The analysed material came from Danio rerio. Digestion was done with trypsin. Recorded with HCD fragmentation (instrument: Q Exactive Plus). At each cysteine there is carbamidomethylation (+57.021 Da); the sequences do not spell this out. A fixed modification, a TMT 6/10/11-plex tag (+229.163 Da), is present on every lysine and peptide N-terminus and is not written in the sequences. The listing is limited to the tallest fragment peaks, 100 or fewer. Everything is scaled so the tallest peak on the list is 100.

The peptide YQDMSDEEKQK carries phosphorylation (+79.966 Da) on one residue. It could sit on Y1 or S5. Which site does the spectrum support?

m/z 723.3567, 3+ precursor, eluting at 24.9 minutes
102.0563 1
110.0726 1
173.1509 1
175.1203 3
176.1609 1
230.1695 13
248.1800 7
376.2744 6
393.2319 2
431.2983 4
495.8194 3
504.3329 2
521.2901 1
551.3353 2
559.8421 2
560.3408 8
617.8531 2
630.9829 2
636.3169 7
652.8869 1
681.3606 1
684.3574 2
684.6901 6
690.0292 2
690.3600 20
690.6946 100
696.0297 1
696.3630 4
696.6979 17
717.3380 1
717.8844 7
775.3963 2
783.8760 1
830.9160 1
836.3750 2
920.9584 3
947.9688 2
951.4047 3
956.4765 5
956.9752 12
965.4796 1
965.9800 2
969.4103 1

With the modification on S5 there is a fit to b1 at 393.2319, b2 at 521.2901 and b3 at 636.3169; with it on Y1 there is not. YQDMS[Phospho]DEEKQK, modified at S5.

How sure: 0.99
Annotation: 376.2744 y1 +K | 504.3329 y2 +Q | 431.2983 y3(2+) +K | 495.8194 y4(2+) +E | 560.3408 y5(2+) +E | 617.8531 y6(2+) +D | 393.2319 b1 +Y | 521.2901 b2 +Q | 636.3169 b3 +D | 551.3353 y5-H2O(2+) | 717.8844 y8-H3PO4(2+) | 775.3963 y9-H3PO4(2+) | 836.3750 b5-H3PO4 | 951.4047 b6-H3PO4 | 783.8760 b9-H3PO4(2+) | 690.6946 prec-H3PO4(3+) | 230.1695 cleaved tag